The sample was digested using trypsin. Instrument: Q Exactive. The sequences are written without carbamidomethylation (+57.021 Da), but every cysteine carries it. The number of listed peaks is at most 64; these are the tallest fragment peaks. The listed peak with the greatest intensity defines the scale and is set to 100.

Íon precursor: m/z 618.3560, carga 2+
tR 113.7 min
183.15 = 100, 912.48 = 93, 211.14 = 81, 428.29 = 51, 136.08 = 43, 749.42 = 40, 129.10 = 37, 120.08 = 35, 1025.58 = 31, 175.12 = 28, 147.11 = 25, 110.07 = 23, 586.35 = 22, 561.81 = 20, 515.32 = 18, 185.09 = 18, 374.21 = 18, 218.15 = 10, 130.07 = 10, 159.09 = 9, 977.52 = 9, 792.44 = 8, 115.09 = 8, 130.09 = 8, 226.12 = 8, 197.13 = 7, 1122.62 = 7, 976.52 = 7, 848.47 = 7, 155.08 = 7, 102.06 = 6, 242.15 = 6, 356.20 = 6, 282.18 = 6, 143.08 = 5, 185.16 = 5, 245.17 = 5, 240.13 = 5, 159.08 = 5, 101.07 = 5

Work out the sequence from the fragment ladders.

The precursor appears at m/z 618.3560 with charge 2+; its neutral mass is 1234.697 Da.

From the C-terminus, the y series, with water plus one proton (19.018) as its origin:
y1 147.11: +128.09 = K
y2 218.15: +71.04 = A
y4 428.29: +210.14 = maybe L/I + P; order not shown
y5 515.32: +87.03 = S
y6 586.35: +71.03 = A
y7 749.42: +163.07 = Y
y8 912.48: +163.06 = Y
y9 1025.58: +113.10 = L/I
y10 1122.62: +97.04 = P
Mass difference, last y ion to MH+: 113.08 = L/I

These steps get as far as LPLYYAS<210.14>AK, leaving the gaps open. Each L may be isoleucine.

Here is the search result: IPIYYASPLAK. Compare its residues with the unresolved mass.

Gap 210.14 -> PL (210.137)
Total: 1234.696 Da calculated, 1234.697 Da from the precursor.

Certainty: 99%
Ions assigned: 183.15 (a2), 912.48 (y8), 211.14 (b2), 428.29 (y4), 136.08 (immonium Y), 749.42 (y7), 129.10 (y1-H2O), 1025.58 (y9), 147.11 (y1), 586.35 (y6), 561.81 (y10^2+), 515.32 (y5), 185.09 (internal SP), 374.21 (internal PIY), 218.15 (y2), 130.09 (y1-NH3), 1122.62 (y10), 282.18 (internal PLA), 159.08 (internal AS)